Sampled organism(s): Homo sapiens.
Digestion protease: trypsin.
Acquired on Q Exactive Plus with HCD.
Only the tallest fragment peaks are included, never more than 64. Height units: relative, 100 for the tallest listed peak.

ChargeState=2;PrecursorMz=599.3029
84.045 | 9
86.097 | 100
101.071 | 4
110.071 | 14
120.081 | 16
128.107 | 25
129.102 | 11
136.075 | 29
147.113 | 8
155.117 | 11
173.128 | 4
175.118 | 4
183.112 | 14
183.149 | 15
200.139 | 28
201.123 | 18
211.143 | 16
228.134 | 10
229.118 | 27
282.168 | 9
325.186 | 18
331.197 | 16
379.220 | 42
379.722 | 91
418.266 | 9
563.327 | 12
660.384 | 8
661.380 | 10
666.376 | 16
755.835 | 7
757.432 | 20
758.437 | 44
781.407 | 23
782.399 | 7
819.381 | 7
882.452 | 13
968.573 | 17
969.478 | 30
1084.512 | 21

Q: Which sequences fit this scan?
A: LDSTDFTGTIK, probability 99%

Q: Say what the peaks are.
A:
147.113: y1
418.266: y4
666.376: y6
781.407: y7
882.452: y8
969.478: y9
1084.512: y10
229.118: b2
129.102: y1-H2O
201.123: a2
86.097: imm L/I
120.081: imm F